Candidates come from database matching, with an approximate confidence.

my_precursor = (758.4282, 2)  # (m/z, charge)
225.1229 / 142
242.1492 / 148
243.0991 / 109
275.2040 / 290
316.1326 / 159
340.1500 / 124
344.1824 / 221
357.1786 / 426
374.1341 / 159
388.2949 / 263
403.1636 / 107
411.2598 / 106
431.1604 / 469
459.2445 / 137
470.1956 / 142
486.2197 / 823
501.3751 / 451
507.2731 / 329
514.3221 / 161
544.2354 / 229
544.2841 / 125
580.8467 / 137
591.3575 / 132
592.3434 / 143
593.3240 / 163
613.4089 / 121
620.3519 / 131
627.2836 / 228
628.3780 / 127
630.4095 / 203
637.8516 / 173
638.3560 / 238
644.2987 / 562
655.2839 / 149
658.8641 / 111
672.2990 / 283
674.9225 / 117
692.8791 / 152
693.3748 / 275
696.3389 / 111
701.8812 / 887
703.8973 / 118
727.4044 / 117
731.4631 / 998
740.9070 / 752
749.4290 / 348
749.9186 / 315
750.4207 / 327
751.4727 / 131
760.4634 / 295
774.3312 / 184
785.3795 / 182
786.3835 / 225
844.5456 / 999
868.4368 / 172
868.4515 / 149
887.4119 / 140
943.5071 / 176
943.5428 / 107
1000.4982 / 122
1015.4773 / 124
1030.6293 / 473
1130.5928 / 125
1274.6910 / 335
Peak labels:
275.20,y2
388.29,y3
501.38,y4
630.41,y5
731.46,y6
844.55,y7
1030.63,y8
1274.69,y10
637.85,y10(2+)
701.88,y11(2+)
242.15,b2
357.18,b3
486.22,b4
672.30,b5
785.38,b6
1015.48,b8
692.88,y11-18(2+)
693.37,y11-17(2+)
225.12,b2-17
340.15,b3-17
644.30,a5
749.43,parent-18(2+)
749.92,parent-17(2+)
344.18,int LTE
544.24,int DEWL
638.36,y10(2+) 13C
750.42,parent-17(2+) 13C
Suggested sequence: LQDEWLTELLKK (prob. 0.99)
Modifications: none
Chemical formula: C70H114N16O21
Precursor error: +4.9 ppm
Explained intensity: 61%
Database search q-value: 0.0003
Protein match: SusD/RagB family nutrient-binding outer membrane lipoprotein (CE91St7_06630, A0A0K2HFU7)
Species: Phocaeicola dorei
Observed mass: 1514.842 Da

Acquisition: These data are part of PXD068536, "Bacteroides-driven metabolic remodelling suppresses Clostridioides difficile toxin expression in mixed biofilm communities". Biological source: Phocaeicola dorei CL02T00C15. The sample: strain: CL02T00C15; medium: SAB+ broth. Proteins were cut into peptides with trypsin. Tandem mass spectra were obtained on timsTOF Pro.